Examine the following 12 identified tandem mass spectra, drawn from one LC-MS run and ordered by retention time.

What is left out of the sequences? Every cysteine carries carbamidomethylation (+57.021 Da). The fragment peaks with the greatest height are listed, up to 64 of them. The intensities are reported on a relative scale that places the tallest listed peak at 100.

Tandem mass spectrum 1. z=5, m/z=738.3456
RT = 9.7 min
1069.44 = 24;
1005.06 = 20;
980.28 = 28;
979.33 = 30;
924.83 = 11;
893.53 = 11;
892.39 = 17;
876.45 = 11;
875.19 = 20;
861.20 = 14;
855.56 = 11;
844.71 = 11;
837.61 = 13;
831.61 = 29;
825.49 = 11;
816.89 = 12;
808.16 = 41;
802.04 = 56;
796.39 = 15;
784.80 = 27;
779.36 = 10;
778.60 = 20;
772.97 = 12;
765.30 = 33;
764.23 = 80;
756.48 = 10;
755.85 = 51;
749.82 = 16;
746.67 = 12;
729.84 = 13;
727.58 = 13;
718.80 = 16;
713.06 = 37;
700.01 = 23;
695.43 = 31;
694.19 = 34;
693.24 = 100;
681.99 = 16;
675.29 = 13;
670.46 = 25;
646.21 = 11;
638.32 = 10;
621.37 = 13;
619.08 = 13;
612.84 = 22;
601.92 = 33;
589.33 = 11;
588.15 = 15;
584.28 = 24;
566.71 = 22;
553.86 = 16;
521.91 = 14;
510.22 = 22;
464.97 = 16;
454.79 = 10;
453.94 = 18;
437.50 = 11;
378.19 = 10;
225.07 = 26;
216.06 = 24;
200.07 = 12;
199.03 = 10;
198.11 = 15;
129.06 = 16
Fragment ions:
129.06 y1-H2O
216.06 y2-H2O
225.07 b2
378.19 y4
453.94 b9²⁺
464.97 y5
510.22 b10²⁺
553.86 b11²⁺
670.46 b20³⁺
675.29 y8-H2O
693.24 y8
694.19 y8 iso1
713.06 b21³⁺
755.85 b22³⁺
764.23 y9
765.30 y9 iso1
837.61 b25³⁺
892.39 y10
893.53 y10 iso1
979.33 y11
1005.06 b20²⁺
Sequence: SHGGRPLSNLSSTSSSSHTQQQSSAAQSQAGGNSGSSK (prob. 90%)

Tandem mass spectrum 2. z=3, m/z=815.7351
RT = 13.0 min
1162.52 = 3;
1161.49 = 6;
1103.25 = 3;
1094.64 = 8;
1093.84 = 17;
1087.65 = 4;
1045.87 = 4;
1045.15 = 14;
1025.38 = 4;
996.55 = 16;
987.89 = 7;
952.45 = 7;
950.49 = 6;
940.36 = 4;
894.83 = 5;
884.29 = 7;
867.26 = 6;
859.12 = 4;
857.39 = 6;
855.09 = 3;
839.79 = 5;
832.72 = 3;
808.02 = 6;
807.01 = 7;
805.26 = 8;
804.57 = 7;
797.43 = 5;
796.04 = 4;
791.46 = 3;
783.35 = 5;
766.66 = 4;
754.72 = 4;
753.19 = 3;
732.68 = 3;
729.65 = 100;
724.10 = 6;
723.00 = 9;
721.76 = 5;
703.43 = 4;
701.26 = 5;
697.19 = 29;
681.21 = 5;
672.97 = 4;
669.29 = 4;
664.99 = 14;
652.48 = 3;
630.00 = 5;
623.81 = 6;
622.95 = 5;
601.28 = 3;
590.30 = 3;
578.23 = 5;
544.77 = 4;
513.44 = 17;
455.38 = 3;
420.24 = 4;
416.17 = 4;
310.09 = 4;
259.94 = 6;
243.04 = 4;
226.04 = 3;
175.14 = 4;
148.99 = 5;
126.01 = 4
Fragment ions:
175.14 y1
243.04 b2-NH3
259.94 b2
513.44 y9²⁺
601.28 y5
697.19 y20³⁺
729.65 y21³⁺ or y6
805.26 y15²⁺
857.39 y7
996.55 y19²⁺
1025.38 y9
1045.15 y20²⁺
1093.84 y21²⁺
Sequence: MQPPPQGTPPSSTNPAQQSPNKR (prob. 99%)

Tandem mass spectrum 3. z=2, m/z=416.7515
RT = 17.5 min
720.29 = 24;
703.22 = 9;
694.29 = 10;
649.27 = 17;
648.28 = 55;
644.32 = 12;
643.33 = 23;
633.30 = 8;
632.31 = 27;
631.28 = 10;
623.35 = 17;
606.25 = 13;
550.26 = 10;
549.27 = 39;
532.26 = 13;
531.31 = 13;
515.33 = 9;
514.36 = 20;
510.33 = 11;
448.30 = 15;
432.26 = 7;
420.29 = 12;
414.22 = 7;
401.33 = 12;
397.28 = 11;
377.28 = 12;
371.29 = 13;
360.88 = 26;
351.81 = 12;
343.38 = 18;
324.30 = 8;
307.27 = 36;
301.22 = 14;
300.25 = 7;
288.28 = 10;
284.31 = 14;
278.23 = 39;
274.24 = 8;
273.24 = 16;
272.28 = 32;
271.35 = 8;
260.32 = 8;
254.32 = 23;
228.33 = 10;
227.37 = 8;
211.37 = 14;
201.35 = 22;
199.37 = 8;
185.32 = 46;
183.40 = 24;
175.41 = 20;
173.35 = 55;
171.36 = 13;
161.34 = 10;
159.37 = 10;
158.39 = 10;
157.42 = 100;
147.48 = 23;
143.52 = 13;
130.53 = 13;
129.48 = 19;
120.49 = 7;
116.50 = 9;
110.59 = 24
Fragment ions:
157.42 a2
185.32 b2
260.32 y2-H2O
278.23 y2
284.31 b3
377.28 y3
448.30 y4
549.27 y5
550.26 y5 iso1
648.28 y6
649.27 y6 iso1
Sequence: ALVTAVMK (prob. 99%)

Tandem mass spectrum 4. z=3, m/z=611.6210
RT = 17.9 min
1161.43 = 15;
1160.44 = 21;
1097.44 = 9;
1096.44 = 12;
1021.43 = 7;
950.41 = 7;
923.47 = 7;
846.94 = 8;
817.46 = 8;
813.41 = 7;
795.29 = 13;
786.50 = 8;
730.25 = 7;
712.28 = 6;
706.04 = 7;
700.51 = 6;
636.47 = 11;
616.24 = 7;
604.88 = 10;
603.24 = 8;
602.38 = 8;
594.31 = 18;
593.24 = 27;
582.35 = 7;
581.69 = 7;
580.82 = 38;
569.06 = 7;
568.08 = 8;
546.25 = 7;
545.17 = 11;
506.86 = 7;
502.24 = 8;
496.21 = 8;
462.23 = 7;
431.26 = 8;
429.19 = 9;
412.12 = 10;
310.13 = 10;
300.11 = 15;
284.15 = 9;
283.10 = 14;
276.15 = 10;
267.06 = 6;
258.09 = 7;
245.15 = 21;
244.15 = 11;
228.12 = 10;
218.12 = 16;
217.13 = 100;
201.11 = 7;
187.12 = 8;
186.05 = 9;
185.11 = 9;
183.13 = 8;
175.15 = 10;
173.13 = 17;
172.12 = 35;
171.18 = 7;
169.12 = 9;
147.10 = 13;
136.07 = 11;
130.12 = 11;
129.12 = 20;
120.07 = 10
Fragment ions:
129.12 y1-H2O
136.07 Y immonium
147.10 y1
217.13 a2
245.15 b2
310.13 y2
429.19 b8²⁺
496.21 y3
568.08 y14³⁺
580.82 y9²⁺
593.24 y4
636.47 y10-H2O²⁺
712.28 y5-H2O
730.25 y5
795.29 y13²⁺
1160.44 y9
1161.43 y9 iso1
Sequence: MINGQEPSVM[Oxidation]HPWYK (prob. 99%)

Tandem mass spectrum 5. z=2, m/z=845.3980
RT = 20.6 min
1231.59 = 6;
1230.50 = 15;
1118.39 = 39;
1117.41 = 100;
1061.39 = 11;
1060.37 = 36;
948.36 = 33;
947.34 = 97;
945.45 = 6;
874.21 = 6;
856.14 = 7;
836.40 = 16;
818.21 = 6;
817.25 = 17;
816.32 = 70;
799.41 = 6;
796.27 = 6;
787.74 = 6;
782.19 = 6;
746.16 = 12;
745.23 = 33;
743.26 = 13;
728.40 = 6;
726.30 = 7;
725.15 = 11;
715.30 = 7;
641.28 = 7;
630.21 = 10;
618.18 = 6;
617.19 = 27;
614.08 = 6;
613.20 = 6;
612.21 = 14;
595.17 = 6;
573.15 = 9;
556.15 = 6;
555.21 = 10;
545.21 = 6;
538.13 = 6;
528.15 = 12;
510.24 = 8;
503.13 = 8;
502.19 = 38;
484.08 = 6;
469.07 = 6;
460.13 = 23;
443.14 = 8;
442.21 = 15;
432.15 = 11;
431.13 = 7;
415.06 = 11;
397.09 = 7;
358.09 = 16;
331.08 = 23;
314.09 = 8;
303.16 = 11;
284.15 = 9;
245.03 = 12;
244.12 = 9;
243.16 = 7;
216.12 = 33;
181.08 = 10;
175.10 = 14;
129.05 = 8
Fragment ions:
175.10 y1
216.12 b2
303.16 y2
314.09 b3-NH3
331.08 b3
431.13 y3
432.15 a4
442.21 b4-H2O
460.13 b4
484.08 y4-H2O
502.19 y4
503.13 y4 iso1
545.21 a5
555.21 b5-H2O
573.15 b5
612.21 b6-H2O
617.19 y5
618.18 y5 iso1
630.21 b6
715.30 a7
743.26 b7
745.23 y6
746.16 y6 iso1
799.41 y7-NH3
816.32 y7
817.25 y7 iso1
836.40 precursor-H2O²⁺
874.21 b8
945.45 b9
947.34 y8
948.36 y8 iso1
1060.37 y9
1061.39 y9 iso1
1117.41 y10
1118.39 y10 iso1
1230.50 y11
1231.59 y11 iso1
Sequence: SQDELGLMAQDAQQR (prob. 99%)

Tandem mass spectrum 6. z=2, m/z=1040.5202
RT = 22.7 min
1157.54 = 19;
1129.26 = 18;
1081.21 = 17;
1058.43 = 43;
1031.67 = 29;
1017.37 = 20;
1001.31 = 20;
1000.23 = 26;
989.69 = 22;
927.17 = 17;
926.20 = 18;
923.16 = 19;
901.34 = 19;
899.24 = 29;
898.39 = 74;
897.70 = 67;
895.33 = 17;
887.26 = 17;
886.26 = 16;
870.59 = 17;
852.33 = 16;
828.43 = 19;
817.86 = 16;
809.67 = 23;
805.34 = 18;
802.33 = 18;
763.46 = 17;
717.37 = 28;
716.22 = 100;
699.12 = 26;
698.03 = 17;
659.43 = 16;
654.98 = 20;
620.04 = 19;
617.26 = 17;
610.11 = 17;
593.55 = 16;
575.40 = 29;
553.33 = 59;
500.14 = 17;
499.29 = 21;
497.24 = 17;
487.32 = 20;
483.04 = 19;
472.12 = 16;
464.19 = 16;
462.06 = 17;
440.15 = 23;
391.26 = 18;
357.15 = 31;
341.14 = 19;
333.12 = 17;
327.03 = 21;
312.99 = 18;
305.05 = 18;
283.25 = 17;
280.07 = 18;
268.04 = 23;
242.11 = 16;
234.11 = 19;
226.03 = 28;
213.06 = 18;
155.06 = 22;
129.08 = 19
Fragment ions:
129.08 y1-H2O
234.11 y2
268.04 b3-H2O
305.05 y3
440.15 b5
553.33 b6
610.11 b7
716.22 y7
717.37 y7 iso1
852.33 b11
886.26 y9
898.39 y21²⁺
1031.67 precursor-H2O²⁺
1058.43 y11
1157.54 y12
Sequence: LGDPGIGGGAGAVGDGLPQADASK (prob. 99%)

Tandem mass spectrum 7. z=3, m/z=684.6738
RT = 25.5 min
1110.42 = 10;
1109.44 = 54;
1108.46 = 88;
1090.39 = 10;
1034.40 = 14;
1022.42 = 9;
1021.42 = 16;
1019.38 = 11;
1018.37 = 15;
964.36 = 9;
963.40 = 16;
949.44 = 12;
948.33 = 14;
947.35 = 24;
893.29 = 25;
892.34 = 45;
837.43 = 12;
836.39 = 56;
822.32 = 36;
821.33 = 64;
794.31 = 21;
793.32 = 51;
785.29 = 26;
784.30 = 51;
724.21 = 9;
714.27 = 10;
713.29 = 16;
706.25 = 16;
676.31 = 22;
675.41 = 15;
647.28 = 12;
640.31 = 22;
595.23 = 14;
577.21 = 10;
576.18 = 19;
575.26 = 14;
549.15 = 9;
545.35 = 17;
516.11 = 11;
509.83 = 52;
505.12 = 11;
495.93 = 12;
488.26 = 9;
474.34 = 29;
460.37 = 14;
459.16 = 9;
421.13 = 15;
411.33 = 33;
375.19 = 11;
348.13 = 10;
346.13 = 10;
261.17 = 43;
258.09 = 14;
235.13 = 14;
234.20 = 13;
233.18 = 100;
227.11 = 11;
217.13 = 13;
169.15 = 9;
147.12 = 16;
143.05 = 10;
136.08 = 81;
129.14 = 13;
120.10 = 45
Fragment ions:
136.08 Y immonium
147.12 y1
411.33 y7²⁺
474.34 b8²⁺
509.83 b9²⁺
545.35 b10²⁺
595.23 y5
706.25 y6-H2O
713.29 b6
714.27 b6 iso1
724.21 y6
784.30 b7
785.29 b7 iso1
821.33 y7
822.32 y7 iso1
892.34 y8
893.29 y8 iso1
947.35 b8
948.33 b8 iso1
963.40 y9
964.36 y9 iso1
1018.37 b9
1019.38 b9 iso1
1034.40 y10
Sequence: YHLDAIAYAAAAPEYDAVK (prob. 99%)

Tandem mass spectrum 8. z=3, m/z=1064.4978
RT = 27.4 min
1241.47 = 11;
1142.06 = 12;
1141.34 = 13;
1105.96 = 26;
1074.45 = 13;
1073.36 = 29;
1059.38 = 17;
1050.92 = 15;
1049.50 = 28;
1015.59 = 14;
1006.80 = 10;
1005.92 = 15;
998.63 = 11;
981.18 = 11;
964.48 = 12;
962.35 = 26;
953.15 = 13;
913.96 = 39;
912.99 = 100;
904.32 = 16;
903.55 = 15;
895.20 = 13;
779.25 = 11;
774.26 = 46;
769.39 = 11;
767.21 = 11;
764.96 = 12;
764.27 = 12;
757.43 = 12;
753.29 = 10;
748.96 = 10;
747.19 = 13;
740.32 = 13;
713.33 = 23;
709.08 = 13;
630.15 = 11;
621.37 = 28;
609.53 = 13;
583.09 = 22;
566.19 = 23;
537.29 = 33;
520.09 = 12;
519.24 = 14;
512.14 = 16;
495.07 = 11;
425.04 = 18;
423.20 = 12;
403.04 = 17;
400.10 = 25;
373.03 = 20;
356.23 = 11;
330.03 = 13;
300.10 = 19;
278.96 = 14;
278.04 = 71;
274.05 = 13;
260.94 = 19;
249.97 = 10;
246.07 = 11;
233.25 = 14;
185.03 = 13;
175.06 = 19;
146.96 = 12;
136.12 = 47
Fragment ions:
136.12 Y immonium
175.06 y1
249.97 a2
278.04 b2
425.04 b3
495.07 b4-NH3
512.14 b4
537.29 y11²⁺
566.19 b5-NH3
583.09 b5
621.37 y13²⁺
630.15 y6
713.33 y15²⁺
764.27 y16²⁺
774.26 y8
779.25 b7-H2O
912.99 y19²⁺
962.35 y20²⁺
1005.92 y21²⁺
1015.59 b20-H2O²⁺
1049.50 y22²⁺
1050.92 b21-H2O²⁺
1073.36 y11
1074.45 y11 iso1
1105.96 y23²⁺
1141.34 y24²⁺
1241.47 y13
Sequence: YNFSAVDLAISSVPSNTPSPAPSDGSSGSSHR (prob. 99%)

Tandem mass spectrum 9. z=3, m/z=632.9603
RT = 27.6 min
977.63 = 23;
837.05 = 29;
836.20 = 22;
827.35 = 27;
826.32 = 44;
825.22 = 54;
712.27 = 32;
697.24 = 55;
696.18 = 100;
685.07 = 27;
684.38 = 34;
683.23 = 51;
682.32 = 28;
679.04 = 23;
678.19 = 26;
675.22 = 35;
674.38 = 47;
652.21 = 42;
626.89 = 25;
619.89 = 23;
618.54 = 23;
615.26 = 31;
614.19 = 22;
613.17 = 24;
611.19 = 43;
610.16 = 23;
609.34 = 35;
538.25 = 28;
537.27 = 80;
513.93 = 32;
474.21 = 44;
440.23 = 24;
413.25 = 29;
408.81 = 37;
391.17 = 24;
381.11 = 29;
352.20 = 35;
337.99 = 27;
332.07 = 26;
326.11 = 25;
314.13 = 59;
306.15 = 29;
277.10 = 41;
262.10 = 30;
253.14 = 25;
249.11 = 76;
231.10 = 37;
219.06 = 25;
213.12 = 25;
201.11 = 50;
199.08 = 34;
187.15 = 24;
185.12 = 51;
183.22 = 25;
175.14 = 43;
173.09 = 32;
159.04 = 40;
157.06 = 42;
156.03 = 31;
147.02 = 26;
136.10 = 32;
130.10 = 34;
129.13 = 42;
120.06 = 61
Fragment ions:
157.06 y1-H2O
175.14 y1
219.06 b2
262.10 y2
332.07 b3
391.17 y3
413.25 y7²⁺
609.34 y5
678.19 y6-H2O
683.23 y12²⁺
696.18 y6
697.24 y6 iso1
825.22 y7
Sequence: MSLLSPLDNTESSMESR (prob. 99%)

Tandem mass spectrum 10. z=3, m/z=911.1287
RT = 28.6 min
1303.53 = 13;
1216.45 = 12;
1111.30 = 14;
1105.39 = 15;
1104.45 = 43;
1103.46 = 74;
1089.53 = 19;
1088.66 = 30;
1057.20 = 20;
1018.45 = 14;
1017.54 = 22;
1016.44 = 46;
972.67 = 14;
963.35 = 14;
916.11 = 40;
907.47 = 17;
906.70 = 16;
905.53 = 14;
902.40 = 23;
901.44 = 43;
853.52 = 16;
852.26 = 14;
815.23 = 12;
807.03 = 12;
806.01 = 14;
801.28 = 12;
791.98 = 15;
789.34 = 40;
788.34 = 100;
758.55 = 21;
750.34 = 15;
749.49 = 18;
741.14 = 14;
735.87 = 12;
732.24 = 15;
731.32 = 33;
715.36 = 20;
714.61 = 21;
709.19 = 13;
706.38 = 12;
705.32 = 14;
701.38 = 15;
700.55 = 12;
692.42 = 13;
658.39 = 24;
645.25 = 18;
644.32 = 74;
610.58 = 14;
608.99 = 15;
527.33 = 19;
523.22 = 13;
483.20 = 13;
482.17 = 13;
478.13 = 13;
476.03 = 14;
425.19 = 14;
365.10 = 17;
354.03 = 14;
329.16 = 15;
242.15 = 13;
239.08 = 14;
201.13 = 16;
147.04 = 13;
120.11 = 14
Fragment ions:
239.08 b2
354.03 b3
482.17 b4
608.99 y12²⁺
644.32 y6
645.25 y6 iso1
658.39 b11²⁺
705.32 b6-H2O
731.32 y7
732.24 y7 iso1
749.49 b13-H2O²⁺
758.55 b13²⁺
788.34 y8
789.34 y8 iso1
806.01 b14-H2O²⁺
852.26 b7
901.44 y9
902.40 y9 iso1
916.11 b16²⁺
972.67 b17²⁺
1016.44 y10
1017.54 y10 iso1
1103.46 y11
1104.45 y11 iso1
1111.30 b9
1216.45 y12
1303.53 y13
Sequence: HTDQKIEVCGFLSLSDIGSPATLSR (prob. 99%)

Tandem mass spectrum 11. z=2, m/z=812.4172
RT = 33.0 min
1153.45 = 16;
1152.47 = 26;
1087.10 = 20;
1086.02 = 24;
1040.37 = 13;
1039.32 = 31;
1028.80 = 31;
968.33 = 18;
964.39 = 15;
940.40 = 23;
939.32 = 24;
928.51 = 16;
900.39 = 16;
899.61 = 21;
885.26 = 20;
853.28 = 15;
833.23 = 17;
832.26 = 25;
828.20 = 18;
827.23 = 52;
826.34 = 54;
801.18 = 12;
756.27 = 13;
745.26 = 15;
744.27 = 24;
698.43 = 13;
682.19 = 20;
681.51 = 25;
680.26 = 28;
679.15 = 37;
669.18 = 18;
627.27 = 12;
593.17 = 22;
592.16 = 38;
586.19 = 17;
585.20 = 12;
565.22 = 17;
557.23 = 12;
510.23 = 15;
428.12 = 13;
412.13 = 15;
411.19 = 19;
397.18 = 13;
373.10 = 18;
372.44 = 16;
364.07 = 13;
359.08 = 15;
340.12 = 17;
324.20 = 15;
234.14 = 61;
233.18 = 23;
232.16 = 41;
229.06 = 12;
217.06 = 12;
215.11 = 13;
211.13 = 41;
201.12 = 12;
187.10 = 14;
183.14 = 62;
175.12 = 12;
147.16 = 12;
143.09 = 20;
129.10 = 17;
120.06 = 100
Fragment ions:
120.06 F immonium
129.10 y1-H2O
147.16 y1
234.14 a2
359.08 b3
557.23 a5
585.20 b5
669.18 y5
853.28 y7
968.33 y8
1039.32 y9
1040.37 y9 iso1
1152.47 y10
1153.45 y10 iso1
Sequence: NFPLLADLAYEETK (prob. 99%)

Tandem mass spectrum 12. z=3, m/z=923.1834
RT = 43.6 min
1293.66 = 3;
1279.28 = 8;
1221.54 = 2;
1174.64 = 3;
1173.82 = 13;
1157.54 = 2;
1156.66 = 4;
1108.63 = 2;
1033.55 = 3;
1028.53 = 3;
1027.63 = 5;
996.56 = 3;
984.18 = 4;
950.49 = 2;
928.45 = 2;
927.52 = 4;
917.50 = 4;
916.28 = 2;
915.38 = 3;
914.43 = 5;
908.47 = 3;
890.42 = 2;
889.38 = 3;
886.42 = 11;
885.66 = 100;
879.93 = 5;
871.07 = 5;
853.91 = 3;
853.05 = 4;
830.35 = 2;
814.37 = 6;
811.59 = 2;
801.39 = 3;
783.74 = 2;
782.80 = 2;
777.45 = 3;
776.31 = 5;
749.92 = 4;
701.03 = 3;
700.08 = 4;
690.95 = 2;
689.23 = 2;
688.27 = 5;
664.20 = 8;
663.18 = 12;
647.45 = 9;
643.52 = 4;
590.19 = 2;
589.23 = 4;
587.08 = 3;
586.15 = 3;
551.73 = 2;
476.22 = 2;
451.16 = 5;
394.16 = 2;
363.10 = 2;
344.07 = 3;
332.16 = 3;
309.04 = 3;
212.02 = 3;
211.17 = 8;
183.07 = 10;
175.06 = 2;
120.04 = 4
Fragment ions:
175.06 y1
183.07 a2
211.17 b2
363.10 y3
476.22 y4
589.23 y5
590.19 y5 iso1
647.45 b6 or y11²⁺
776.31 b7
777.45 b7 iso1
801.39 y7
830.35 b8-NH3
871.07 b17²⁺
885.66 y25³⁺
914.43 y8
915.38 y8 iso1
927.52 b18²⁺
984.18 b19²⁺
996.56 y19²⁺
1027.63 y9
1028.53 y9 iso1
1156.66 y10
1157.54 y10 iso1
1173.82 y22²⁺
1279.28 y24²⁺
1293.66 y11
Sequence: IPPNPQEAEAVSAAVHELLLVLLTSR (prob. 99%)

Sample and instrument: The study's record names Drosophila melanogaster and Homo sapiens. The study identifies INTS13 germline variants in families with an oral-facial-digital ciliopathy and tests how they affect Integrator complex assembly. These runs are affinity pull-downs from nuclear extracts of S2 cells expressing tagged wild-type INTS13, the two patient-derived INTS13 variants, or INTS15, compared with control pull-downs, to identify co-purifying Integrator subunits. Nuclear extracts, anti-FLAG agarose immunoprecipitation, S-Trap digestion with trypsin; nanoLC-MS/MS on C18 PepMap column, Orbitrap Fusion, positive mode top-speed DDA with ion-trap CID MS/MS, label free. The digesting enzyme was trypsin. Which instrument? Orbitrap Fusion. MS2 resolution: low (0.5 m/z tolerance).